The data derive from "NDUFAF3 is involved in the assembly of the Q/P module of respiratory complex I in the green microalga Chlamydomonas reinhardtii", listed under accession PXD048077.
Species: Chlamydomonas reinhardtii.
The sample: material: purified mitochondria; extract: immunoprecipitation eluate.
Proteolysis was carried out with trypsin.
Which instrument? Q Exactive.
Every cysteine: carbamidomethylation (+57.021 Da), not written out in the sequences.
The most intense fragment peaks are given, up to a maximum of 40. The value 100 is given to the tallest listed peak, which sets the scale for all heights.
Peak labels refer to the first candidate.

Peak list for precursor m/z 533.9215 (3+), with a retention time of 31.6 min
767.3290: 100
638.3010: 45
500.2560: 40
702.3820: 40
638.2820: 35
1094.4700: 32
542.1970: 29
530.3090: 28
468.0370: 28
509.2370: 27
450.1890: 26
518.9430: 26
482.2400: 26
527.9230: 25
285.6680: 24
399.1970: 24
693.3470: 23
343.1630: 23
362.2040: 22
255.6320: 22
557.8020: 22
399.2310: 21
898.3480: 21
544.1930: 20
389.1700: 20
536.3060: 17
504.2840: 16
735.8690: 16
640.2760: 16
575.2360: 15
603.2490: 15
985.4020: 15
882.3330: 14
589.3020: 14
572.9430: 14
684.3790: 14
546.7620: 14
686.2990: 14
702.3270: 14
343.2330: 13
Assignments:
362.20  y3 +NTK
509.24  y4 +M[Oxidation]
638.28  y5 +E
767.33  y6 +E
898.35  y7 +M
985.40  y8 +S
702.38  b6
684.38  b6-H2O
527.92  p-H2O+++
Putative IDs:
1. MKELLSMEEM[Oxidation]NTK 99%
Modifications: oxidation on M10
Molecular formula: C65H114N16O24S3
Calculated monoisotopic mass: 1598.7354 Da
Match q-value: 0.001
Protein match: Uncharacterized protein (CHLRE_02g077200v5, A0A2K3E093)
Measured neutral mass: 1598.743 Da